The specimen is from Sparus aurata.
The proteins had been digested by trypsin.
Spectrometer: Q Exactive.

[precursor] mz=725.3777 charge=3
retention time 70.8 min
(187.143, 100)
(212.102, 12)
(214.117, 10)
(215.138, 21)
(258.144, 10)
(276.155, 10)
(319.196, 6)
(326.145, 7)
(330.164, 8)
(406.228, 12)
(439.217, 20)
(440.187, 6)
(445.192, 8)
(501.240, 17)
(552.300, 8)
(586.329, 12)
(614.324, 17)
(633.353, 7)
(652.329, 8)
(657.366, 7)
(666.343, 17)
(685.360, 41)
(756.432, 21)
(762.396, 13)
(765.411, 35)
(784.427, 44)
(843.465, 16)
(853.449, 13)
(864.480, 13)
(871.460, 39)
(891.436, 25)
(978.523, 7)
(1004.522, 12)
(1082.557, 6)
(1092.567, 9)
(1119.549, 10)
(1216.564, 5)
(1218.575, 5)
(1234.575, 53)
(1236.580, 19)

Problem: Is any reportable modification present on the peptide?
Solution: No modifications to list.

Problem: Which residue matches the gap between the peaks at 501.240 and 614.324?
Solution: The match is leucine or isoleucine (L/I): gap 113.084, residue mass 113.084.

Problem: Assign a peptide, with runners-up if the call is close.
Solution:
- DRTQIAVSPNNNVVNIYEK | high

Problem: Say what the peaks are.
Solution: internal-PN at 212.102, internal-NV at 214.117, y2-H2O at 258.144, y2 at 276.155, internal-PNN at 326.145, y3 at 439.217, internal-PNNN at 440.187, b4 at 501.240, y4 at 552.300, a5 at 586.329, b5 at 614.324, y11++ at 652.329, a6 at 657.366, y5 at 666.343, b6 at 685.360, a7 at 756.432, y6 at 765.411, b7 at 784.427, a8 at 843.465, b8-H2O at 853.449, y7 at 864.480, b8 at 871.460, y8 at 978.523, b10 at 1082.557, y9 at 1092.567
Probably mixed in: TIDDLEENLSTAK/2 at m/z 724.86, with b2 at 215.138, y3 at 319.196, b3 at 330.164, y4 at 406.228, b4 at 445.192, y6 at 633.353, y7 at 762.396, y8 at 891.436, y9 at 1004.522, y10 at 1119.549, y11 at 1234.575